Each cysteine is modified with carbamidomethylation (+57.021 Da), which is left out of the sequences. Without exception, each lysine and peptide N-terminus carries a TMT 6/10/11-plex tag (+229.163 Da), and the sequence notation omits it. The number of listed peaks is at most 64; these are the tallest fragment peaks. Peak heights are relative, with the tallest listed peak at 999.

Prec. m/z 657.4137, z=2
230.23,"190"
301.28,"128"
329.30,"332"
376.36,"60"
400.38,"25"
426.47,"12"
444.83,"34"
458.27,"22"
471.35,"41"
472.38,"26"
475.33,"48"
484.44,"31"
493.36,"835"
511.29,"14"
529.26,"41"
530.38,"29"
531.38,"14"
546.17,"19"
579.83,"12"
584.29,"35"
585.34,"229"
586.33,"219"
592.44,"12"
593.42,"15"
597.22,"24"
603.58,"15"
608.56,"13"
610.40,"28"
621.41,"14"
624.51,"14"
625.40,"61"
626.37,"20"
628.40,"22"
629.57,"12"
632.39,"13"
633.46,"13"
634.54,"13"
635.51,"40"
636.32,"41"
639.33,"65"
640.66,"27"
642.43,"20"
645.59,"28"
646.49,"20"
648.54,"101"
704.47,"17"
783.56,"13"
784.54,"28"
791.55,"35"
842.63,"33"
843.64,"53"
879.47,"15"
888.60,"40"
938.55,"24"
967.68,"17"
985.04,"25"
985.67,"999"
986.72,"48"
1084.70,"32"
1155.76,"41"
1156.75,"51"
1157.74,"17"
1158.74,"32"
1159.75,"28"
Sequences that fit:
* VPPSTQVK (99%)
Modified residues: only the fixed ones
Explained intensity: 65%
Protein's organism: Homo sapiens
Fragment annotation:
ion	m/z
y7	985.67
y7 2+	493.36
b1	329.30
y3-H2O	585.34
a1	301.28
precursor-H2O 2+	648.54
y1	376.36
y2	475.33
y7 iso1	986.72
y6	888.60
y5	791.55
y6 2+	444.83
b4	610.40
b7	938.55
b4-H2O	592.44

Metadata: The sample under study is from Homo sapiens. Sample conditions: run type: fraction series; strain: Jurkat; material: cells; health: T-cell acute lymphoblastic leukemia cell line; time: 4 hours; tmt channels: vehicle (DMSO) x3, ALV1 1 µM, ALV2 1 µM; fraction: 14. The peptides come from proteins digested with trypsin. Acquisition details: instrument Orbitrap Fusion Lumos, fragmentation CID. Fragments were measured at unit resolution, so match them within 0.5 m/z.